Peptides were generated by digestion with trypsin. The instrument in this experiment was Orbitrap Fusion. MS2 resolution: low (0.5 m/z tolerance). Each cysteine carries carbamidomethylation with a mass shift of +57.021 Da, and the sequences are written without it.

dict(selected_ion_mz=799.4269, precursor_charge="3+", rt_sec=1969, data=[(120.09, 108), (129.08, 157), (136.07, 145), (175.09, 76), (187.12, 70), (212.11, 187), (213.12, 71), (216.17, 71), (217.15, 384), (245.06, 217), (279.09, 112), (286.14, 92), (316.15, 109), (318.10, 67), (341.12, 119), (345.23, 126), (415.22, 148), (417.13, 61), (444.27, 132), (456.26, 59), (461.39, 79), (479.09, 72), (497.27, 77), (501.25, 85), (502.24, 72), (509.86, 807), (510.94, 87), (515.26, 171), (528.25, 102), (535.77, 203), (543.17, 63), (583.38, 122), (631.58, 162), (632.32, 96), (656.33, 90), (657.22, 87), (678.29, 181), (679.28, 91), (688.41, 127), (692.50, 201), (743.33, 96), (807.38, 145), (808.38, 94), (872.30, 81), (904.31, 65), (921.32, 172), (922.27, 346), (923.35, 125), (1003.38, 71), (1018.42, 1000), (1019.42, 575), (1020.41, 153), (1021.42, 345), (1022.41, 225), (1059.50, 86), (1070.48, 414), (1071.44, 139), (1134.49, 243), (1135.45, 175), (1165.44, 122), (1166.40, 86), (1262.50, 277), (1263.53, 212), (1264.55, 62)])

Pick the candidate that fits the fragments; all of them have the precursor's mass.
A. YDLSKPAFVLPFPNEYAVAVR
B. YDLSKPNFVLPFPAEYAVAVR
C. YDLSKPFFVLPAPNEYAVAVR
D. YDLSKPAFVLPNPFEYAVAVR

The answer is A, YDLSKPAFVLPFPNEYAVAVR.

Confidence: 99%
What each peak is: y_9 at 1018.42; y_9++ at 509.86; y_9 iso1 at 1019.42; b_8 at 922.27; b_9 at 1021.42; y_11 at 1262.50; b_10 at 1134.49; b_9 iso1 at 1022.41; y_11 iso1 at 1263.53; y_6 at 678.29; b_10 iso1 at 1135.45; y_8 at 921.32; y_5 at 515.26; y_11++ at 631.58; immonium Y at 136.07; y_7 at 807.38; y_4 at 444.27; y_12++ at 688.41; y_3 at 345.23; b_8 iso1 at 923.35; y_10 at 1165.44; y_10++ at 583.38; b_2 at 279.09; immonium F at 120.09; y_7 iso1 at 808.38; y_6 iso1 at 679.28; y_10 iso1 at 1166.40; y_19++ at 1059.50; y_5-H2O at 497.27; y_1 at 175.09; b_4 at 479.09; b_9-H2O at 1003.38